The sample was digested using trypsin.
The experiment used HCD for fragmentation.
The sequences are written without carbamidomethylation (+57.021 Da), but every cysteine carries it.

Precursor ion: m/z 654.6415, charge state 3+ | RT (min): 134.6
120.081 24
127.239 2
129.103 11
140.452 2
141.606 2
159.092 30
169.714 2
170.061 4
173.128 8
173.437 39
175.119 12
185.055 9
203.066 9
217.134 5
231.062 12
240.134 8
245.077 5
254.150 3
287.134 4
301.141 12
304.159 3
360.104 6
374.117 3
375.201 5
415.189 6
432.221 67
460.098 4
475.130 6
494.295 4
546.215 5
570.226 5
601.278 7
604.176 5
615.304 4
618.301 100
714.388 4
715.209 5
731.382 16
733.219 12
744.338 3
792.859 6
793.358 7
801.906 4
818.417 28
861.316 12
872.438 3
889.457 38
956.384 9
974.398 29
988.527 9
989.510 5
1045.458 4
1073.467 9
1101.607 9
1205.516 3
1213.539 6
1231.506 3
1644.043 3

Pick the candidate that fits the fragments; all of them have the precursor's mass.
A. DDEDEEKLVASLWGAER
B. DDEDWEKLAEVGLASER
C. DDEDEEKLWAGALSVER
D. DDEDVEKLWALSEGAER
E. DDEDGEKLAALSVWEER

(A)

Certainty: very high
Ions assigned: 175.119 (y1); 304.159 (y2); 375.201 (y3); 432.221 (y4); 618.301 (y5); 731.382 (y6); 818.417 (y7); 889.457 (y8); 988.527 (y9); 1101.607 (y10); 801.906 (y14^2); 231.062 (b2); 360.104 (b3); 475.130 (b4); 604.176 (b5); 733.219 (b6); 861.316 (b7); 974.398 (b8); 1073.467 (b9); 287.134 (y2-NH3); 601.278 (y5-NH3); 301.141 (y5-NH3^2); 715.209 (b6-H2O); 956.384 (b8-H2O); 203.066 (a2); 245.077 (int DE); 159.092 (W immonium)